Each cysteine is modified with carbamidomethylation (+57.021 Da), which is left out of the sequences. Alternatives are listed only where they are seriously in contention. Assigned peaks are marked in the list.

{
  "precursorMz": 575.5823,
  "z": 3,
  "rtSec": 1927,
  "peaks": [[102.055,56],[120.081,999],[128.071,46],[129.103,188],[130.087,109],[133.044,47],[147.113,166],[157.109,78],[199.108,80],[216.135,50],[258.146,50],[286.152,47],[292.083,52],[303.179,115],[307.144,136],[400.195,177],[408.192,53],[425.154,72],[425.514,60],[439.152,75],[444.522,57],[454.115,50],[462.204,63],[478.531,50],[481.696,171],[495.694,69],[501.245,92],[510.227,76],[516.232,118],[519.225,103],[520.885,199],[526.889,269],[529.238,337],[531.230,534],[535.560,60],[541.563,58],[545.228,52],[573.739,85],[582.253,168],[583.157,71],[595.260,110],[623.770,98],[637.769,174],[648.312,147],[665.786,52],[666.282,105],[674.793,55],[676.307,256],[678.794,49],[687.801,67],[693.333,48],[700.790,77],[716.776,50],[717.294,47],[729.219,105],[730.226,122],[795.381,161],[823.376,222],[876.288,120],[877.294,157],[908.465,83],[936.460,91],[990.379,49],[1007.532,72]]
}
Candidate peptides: not identified

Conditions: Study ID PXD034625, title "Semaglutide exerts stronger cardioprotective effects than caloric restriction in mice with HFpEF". Sample species: Mus musculus. Sample conditions: material: blood plasma. The sample was digested using trypsin. Fragmentation mode: HCD.